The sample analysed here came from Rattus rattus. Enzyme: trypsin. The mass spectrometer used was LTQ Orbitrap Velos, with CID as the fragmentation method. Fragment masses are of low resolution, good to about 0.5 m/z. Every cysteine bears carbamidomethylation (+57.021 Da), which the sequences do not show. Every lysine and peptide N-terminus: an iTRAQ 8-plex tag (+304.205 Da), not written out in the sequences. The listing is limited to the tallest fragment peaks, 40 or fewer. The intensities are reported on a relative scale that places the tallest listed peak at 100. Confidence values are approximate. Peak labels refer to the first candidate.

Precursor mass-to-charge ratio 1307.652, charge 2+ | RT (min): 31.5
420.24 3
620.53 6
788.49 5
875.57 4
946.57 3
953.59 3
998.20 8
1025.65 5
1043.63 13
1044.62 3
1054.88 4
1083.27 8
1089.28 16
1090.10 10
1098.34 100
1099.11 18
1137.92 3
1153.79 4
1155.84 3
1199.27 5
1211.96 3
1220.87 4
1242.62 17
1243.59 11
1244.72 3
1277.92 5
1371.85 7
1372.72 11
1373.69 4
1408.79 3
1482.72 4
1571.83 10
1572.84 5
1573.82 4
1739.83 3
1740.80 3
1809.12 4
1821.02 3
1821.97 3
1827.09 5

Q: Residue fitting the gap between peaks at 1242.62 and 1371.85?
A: Difference 129.23, in line with glutamate (E) (residue mass 129.04).

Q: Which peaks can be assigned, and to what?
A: 788.49 [y7], 875.57 [y8 +S], 946.57 [y9 +A], 1043.63 [y10 +P], 1242.62 [y12 +AQ], 1371.85 [y13 +E], 998.20 [y19++], 1054.88 [y20++ +L], 1098.34 [y21++ +S], 420.24 [b1 +D], 620.53 [b3 +SL], 1372.72 [b10], 1571.83 [b12 +AQ], 1739.83 [b14 +PA], 1827.09 [b15 +S], 1220.87 [b21++], 1025.65 [y10-H2O], 1153.79 [y11-H2O], 1482.72 [y14-H2O], 1089.28 [y21-H2O++], 1809.12 [b15-H2O], 1044.62 [y10 isotope], 1373.69 [b10 isotope], 1572.84 [b12 isotope], 1740.80 [b14 isotope]

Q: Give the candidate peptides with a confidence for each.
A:
1. DSLPSGPREEAQPASPSSVQDR 99%

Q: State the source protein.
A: MIA SH3 domain ER export factor 3 (Mia3, A0ABK0LMS4, Rattus norvegicus), residues 1939 to 1960.

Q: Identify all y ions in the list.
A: y7, y8, y9, y10, y12, y13, y19, y20 and y21.

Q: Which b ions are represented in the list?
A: b1, b3, b10, b12, b14, b15 and b21.

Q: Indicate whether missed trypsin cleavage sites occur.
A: Missed sites: 1, after R8.